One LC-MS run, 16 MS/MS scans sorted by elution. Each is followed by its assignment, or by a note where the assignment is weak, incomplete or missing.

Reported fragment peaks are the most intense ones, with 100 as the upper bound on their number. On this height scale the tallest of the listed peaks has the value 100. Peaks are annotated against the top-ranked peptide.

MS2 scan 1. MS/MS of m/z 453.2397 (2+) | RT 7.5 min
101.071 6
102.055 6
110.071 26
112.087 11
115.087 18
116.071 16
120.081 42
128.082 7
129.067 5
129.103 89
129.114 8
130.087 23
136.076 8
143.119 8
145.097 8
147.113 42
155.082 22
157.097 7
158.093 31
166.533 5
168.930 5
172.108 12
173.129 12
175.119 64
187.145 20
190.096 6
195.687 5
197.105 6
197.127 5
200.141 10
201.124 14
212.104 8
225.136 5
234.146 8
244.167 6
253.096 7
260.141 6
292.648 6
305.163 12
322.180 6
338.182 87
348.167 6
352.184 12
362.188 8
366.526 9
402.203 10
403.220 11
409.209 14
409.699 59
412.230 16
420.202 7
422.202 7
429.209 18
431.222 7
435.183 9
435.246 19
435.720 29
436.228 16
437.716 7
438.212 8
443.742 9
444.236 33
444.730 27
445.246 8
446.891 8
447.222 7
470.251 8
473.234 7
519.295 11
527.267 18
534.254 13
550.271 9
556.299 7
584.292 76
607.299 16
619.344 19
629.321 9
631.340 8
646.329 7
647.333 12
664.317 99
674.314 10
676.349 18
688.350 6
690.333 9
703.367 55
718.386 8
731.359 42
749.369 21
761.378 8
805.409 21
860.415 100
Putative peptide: not identified

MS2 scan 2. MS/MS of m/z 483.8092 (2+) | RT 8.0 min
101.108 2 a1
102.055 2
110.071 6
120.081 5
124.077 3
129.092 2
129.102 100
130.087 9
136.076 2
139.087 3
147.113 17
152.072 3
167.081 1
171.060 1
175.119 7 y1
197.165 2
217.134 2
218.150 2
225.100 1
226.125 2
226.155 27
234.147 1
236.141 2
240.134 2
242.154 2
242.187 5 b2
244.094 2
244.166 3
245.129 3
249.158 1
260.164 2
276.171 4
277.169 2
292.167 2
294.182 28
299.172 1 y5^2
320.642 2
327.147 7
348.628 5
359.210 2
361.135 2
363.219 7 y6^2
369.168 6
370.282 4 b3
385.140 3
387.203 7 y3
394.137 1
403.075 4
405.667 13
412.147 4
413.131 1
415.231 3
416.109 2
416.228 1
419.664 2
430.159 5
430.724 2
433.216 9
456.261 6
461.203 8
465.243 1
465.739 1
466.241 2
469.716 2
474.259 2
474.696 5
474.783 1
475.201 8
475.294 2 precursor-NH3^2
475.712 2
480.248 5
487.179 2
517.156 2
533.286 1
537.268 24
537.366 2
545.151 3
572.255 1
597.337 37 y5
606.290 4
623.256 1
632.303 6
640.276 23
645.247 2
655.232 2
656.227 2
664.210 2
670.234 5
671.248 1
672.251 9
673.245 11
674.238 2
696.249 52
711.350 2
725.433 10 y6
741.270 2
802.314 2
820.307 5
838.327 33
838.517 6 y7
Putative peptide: KLKPIPDR
ID confidence: more likely than not

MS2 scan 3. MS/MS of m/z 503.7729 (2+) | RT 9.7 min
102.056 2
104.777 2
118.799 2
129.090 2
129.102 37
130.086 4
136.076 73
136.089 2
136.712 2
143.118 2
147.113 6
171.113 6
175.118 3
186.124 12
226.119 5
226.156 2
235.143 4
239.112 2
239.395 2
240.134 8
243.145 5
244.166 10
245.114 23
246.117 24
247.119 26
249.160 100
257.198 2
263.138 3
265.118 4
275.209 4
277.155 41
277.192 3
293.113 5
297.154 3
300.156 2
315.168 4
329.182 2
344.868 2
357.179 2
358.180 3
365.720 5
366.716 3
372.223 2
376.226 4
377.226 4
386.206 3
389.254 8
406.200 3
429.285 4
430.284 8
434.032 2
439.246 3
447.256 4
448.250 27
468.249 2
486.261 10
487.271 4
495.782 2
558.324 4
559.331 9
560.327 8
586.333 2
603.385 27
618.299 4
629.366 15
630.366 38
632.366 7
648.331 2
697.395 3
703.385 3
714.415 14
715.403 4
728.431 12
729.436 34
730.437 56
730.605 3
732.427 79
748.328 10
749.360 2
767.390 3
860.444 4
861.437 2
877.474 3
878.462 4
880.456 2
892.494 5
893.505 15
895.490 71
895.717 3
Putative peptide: no confident match

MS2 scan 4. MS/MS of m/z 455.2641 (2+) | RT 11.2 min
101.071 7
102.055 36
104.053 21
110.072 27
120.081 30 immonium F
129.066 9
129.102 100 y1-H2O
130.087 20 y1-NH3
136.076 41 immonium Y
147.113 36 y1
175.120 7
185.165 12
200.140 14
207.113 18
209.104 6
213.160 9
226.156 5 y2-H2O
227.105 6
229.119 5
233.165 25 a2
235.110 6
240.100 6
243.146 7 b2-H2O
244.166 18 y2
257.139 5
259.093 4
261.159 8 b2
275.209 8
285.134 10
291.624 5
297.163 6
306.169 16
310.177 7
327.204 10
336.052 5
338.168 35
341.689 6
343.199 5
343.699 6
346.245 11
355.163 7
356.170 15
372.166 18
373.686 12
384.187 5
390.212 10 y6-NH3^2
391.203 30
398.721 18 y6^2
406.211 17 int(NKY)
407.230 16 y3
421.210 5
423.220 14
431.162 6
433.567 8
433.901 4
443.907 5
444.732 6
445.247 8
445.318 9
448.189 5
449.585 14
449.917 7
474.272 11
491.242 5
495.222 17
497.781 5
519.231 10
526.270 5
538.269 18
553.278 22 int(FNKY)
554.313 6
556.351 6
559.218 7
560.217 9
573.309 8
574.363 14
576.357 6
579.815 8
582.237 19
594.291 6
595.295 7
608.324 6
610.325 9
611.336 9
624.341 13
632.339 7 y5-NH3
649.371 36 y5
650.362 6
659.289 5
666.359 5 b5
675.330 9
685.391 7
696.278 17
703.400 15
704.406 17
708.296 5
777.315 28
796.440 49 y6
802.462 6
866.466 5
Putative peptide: IFNKYPK
ID confidence: more likely than not
Further peaks fit a co-eluting peptide: M(+15.99)GPEQVEEVAKK (3+), giving y2 275.209, y3 346.245, b4 431.162, b5 559.218, y6 703.400

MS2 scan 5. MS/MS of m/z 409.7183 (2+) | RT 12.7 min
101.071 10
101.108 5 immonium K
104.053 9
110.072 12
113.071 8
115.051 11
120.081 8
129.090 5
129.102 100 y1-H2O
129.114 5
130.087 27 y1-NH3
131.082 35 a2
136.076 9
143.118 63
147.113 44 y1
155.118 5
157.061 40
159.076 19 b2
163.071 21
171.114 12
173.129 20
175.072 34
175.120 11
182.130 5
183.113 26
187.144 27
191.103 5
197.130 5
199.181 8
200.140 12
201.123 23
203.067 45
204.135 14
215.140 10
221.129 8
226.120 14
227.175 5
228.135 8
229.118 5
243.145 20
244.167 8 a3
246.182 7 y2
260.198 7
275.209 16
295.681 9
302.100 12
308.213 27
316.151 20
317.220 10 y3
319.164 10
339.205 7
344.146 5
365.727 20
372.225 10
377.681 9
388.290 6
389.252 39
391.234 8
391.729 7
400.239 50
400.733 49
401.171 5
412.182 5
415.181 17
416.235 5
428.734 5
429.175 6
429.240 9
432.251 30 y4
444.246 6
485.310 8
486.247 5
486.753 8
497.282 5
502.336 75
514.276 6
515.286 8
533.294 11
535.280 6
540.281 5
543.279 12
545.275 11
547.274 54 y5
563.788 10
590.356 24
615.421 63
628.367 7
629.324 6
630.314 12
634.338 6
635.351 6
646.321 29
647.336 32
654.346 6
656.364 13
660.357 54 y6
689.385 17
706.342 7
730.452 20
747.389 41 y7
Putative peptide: ASLDDAVK
ID confidence: almost certain

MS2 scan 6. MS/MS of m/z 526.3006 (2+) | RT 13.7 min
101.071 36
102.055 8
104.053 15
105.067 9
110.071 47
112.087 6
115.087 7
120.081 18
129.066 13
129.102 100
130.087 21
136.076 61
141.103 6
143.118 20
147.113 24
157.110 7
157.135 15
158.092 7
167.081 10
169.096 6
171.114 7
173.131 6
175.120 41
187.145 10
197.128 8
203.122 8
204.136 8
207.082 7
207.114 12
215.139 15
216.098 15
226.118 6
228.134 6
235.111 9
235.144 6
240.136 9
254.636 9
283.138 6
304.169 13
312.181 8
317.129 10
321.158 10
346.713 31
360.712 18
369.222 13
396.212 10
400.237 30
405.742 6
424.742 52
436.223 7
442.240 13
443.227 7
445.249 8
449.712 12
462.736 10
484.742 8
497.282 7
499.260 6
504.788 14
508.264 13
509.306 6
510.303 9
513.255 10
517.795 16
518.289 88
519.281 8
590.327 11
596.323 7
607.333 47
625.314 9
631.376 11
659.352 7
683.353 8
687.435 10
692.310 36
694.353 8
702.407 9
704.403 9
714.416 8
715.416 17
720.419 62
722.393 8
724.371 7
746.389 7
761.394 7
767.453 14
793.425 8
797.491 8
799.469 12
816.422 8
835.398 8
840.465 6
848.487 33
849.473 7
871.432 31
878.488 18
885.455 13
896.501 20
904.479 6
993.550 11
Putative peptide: unknown

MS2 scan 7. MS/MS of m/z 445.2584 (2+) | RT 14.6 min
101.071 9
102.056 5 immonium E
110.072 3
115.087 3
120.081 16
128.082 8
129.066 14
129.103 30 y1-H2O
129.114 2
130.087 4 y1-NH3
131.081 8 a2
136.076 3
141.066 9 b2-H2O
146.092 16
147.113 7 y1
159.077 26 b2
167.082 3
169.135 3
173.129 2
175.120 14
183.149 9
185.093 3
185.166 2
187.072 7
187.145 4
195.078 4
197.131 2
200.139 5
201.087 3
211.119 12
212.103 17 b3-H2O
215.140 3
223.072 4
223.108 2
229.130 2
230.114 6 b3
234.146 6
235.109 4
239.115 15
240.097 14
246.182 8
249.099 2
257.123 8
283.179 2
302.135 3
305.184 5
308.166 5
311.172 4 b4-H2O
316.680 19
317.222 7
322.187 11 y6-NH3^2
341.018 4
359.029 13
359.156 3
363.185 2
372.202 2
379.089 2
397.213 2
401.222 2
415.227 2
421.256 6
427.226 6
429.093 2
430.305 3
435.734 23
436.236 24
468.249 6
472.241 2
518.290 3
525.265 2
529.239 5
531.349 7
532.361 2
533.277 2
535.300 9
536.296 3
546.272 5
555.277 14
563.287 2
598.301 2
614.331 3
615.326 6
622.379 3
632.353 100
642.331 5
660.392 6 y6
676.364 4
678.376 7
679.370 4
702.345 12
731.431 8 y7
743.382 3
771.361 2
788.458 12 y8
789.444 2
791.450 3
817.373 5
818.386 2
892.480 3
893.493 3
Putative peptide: TGAVLATEK
ID confidence: about even

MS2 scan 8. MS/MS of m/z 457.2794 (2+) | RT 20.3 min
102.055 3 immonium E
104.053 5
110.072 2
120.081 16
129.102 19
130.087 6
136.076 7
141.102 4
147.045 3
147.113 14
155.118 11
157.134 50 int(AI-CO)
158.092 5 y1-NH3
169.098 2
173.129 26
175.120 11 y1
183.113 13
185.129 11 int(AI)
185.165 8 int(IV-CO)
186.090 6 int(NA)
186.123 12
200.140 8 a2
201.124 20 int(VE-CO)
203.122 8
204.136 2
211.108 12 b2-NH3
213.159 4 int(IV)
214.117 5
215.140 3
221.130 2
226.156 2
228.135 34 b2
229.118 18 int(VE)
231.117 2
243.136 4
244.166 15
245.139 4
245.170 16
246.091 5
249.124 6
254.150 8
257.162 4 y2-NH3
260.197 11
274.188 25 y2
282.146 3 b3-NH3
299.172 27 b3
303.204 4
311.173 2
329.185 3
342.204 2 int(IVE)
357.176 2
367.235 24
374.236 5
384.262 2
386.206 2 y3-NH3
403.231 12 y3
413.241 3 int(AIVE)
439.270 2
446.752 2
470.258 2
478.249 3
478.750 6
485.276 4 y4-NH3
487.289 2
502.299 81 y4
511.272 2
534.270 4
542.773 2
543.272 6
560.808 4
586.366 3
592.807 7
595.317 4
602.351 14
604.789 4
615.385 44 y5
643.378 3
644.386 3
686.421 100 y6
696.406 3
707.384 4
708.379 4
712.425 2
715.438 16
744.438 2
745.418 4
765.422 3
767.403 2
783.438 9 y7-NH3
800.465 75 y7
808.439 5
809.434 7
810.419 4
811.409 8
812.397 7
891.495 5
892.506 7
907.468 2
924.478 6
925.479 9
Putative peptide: INAIVEVR
ID confidence: almost certain

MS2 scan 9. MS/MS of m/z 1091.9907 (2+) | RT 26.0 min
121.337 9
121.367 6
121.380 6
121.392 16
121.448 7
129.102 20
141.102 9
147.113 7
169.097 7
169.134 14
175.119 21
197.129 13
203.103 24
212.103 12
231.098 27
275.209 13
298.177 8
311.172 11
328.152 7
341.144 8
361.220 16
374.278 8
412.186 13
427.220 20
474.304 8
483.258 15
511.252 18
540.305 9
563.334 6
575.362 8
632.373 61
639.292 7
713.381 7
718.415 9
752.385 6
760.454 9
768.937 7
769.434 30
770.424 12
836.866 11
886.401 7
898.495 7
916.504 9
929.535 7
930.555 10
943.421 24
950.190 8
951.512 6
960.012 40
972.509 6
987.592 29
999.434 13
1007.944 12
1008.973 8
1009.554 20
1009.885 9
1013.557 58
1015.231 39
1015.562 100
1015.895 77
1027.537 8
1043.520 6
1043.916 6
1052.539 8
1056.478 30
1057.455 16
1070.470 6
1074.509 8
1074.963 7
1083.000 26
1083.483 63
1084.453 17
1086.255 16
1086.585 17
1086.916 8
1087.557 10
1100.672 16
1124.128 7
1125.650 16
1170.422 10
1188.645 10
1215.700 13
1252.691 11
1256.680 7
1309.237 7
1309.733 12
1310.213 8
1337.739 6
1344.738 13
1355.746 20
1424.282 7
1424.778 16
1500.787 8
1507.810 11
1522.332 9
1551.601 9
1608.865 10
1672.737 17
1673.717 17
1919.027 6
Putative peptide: no confident match

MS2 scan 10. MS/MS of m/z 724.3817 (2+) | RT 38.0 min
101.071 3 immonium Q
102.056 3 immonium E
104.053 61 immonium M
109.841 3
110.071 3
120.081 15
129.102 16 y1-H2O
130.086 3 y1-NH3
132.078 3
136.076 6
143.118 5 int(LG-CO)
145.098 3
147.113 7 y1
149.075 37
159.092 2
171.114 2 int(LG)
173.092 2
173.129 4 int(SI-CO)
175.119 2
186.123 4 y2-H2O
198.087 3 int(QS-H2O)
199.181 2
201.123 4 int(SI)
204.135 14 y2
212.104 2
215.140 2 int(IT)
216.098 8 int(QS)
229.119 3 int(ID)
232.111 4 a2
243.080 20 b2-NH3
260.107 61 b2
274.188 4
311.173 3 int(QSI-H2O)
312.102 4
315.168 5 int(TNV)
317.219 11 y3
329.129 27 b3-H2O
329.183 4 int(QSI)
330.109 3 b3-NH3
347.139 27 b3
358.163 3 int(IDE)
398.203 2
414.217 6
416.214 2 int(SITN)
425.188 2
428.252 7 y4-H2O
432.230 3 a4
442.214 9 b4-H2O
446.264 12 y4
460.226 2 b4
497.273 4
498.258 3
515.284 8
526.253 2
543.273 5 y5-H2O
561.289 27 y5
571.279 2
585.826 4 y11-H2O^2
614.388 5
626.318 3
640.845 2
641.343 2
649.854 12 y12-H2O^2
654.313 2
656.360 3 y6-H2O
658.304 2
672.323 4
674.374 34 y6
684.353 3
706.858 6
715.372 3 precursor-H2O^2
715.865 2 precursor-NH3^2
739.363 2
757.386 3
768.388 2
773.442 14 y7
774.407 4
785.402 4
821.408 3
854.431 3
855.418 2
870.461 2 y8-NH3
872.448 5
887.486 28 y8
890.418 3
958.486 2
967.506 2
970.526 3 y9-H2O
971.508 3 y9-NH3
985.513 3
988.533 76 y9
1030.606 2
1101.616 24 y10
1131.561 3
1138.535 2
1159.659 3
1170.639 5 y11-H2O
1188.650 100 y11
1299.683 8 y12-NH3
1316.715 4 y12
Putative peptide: MQSITNVIDELGK
ID confidence: almost certain

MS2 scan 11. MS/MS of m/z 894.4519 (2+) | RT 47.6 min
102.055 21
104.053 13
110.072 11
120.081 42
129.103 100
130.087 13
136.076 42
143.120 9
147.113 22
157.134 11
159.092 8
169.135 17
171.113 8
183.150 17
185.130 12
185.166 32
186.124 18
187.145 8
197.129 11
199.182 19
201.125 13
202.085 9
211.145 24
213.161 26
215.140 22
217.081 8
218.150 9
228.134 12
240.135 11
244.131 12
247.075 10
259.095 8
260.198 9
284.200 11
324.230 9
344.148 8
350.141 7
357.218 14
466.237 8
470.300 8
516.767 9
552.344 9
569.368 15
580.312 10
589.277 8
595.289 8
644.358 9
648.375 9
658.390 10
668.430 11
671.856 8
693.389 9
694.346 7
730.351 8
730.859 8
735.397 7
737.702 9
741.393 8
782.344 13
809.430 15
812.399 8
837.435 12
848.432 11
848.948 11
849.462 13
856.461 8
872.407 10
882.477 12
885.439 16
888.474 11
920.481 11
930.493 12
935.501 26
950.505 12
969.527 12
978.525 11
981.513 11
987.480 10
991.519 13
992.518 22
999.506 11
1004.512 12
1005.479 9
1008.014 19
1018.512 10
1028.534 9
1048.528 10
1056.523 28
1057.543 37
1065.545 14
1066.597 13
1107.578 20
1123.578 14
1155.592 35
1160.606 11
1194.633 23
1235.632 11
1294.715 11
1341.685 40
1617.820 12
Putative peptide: no confident match

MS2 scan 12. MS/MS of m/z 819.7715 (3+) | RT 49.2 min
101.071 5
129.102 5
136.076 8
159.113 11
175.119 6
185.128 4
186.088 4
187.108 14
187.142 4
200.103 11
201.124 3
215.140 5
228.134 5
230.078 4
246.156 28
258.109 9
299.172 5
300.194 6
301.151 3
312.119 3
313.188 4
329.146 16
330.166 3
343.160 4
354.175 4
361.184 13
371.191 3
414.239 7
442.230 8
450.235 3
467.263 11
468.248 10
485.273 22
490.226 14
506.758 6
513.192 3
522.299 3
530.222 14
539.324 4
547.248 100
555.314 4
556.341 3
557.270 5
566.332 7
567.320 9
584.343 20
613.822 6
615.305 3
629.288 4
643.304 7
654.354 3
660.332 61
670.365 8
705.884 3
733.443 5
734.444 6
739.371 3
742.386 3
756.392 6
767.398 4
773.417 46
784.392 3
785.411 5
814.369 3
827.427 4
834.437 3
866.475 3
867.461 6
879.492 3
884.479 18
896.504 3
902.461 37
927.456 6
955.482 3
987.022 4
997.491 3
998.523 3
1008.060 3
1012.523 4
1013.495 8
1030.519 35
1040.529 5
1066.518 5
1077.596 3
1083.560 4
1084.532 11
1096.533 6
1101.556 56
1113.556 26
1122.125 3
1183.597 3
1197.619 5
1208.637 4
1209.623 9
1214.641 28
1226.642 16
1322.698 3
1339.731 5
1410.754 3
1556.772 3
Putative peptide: no confident match

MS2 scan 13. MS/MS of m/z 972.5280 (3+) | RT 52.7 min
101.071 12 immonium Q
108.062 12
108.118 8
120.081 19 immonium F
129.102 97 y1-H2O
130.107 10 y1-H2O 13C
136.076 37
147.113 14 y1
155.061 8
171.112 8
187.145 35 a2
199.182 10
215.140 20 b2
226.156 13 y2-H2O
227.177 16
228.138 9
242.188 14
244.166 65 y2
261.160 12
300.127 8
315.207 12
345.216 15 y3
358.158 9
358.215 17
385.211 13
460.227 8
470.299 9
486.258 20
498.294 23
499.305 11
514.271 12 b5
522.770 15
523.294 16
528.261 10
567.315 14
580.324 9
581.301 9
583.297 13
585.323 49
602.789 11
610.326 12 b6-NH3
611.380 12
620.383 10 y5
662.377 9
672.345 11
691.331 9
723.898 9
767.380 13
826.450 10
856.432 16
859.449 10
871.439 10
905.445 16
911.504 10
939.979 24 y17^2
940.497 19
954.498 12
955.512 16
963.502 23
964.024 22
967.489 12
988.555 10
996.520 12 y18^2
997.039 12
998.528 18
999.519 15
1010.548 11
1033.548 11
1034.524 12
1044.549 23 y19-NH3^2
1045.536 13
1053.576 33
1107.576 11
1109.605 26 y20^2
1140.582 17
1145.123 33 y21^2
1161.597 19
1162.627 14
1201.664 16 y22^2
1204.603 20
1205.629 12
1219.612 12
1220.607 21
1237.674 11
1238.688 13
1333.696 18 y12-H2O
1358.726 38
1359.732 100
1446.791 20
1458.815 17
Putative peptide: TLGNQIAILINGELNDFGNQGIFKTPK
ID confidence: highly likely

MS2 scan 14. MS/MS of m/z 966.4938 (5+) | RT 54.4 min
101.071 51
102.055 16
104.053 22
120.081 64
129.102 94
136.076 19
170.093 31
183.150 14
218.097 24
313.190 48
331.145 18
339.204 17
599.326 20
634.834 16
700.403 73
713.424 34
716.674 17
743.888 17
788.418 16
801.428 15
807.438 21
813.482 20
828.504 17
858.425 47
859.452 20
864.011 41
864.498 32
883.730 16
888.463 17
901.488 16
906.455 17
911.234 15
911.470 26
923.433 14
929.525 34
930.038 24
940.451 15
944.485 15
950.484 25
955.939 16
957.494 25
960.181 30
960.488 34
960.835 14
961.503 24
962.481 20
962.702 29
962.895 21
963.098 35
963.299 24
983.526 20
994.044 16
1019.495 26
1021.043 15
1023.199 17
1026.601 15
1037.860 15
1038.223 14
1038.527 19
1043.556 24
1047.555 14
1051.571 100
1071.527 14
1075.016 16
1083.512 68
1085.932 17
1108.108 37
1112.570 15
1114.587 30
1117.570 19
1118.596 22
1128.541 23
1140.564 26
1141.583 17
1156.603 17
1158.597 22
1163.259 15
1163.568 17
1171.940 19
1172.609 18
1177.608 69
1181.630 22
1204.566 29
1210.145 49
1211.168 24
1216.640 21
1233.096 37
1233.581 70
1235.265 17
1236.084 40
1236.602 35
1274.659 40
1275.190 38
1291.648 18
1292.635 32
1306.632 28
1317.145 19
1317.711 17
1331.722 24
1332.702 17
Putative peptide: none found

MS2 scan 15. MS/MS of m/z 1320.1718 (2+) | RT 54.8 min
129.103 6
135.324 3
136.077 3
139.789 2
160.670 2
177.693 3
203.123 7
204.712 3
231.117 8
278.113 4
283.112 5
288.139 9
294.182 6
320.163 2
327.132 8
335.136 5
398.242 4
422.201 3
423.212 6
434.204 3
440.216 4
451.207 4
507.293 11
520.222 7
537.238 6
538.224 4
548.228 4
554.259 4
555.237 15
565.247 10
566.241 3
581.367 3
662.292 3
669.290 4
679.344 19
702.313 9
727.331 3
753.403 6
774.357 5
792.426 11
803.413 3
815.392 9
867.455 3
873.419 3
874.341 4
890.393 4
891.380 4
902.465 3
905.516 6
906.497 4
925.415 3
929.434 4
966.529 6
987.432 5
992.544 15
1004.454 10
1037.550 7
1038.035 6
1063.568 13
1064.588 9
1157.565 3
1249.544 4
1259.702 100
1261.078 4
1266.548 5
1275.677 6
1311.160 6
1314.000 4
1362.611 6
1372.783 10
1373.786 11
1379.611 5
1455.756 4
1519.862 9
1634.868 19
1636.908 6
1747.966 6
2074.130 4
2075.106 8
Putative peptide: none found

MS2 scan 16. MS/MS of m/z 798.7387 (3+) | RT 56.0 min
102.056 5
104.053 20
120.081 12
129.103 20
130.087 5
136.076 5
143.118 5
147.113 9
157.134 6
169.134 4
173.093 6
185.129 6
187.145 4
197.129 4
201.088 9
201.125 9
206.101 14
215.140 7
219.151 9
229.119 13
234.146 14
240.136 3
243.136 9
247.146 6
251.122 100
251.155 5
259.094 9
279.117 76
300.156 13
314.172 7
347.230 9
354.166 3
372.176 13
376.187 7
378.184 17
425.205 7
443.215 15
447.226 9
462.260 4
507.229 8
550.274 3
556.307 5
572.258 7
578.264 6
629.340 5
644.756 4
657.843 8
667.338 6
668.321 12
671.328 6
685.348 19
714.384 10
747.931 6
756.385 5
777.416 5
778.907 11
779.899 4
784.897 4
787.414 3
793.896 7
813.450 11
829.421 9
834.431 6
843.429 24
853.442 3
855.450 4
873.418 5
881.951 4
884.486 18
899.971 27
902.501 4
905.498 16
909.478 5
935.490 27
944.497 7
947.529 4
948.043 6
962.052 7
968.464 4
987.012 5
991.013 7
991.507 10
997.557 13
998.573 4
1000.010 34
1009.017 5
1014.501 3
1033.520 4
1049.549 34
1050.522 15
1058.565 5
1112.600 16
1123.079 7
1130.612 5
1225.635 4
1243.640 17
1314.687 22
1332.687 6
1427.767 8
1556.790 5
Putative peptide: unknown

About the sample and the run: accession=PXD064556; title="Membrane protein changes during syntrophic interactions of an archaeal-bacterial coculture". Species in the dataset: Nitratidesulfovibrio vulgaris str. Hildenborough and Methanococcus maripaludis S2. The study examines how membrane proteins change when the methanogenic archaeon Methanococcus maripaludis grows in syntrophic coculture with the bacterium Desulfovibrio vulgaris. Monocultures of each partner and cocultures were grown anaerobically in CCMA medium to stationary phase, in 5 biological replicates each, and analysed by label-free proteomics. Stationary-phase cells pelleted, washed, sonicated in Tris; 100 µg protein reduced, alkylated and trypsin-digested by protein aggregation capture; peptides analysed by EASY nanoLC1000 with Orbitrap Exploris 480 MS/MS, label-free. Recorded for this sample: treatment: monoculture; material: whole cells; medium: CCMA medium, anaerobic, 37 °C; time: stationary phase. The protease used was trypsin. The measurements used Orbitrap Exploris 480 as the mass spectrometer and HCD for fragmentation.